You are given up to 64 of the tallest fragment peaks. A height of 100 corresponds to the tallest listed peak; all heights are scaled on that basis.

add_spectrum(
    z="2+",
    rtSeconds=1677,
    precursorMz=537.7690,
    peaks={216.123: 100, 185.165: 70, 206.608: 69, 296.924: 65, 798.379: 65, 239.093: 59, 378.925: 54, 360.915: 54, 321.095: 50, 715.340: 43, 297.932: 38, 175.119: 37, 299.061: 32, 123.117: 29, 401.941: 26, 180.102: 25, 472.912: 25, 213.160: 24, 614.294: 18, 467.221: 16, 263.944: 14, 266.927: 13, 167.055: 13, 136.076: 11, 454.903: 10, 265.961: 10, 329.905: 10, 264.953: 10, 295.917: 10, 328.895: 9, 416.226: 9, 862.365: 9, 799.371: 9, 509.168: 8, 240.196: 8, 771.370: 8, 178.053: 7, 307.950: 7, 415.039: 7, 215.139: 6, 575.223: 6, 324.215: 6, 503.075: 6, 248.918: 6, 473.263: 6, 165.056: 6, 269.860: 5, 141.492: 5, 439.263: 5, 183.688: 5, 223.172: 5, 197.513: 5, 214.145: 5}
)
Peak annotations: 175.119 (y1 +R), 467.221 (y3 +YE), 614.294 (y4 +F), 715.340 (y5 +T), 862.365 (y6 +M[Oxidation]), 213.160 (b2 +VL), 771.370 (b6), 798.379 (y6-CH4SO), 185.165 (a2), 136.076 (Y immonium)
Top hit: VLM[Oxidation]TFYER
Reliability: high
Mods: oxidation on M3
Formula: C49H75N11O14S
Monoisotopic mass: 1073.5216 Da
Precursor error: +1.7 ppm
Intensity explained: 26%
Bonds covered: 6 of 7
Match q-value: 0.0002
Protein match: A-type ATP synthase subunit A (atpA, Q8U4A6)
Residues: 951-958
Protein's organism: Pyrococcus furiosus
Measured neutral mass: 1073.523 Da
Residues the ladder does not order: V1-L2

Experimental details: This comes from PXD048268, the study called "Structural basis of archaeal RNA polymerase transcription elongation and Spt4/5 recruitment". The sample was sourced from Pyrococcus furiosus. The sample: strain: HisOnly; material: His-tag affinity eluate from cell lysate; genotype: plasmid expressing 6xHis-tag only; treatment: pulldown bait: His-tag only (control); time: 12 hours growth; medium: half-strength SME with yeast extract, peptone, pyruvate; setting: 95 °C, anaerobic. Enzyme: trypsin. Spectrometer: Q Exactive HF.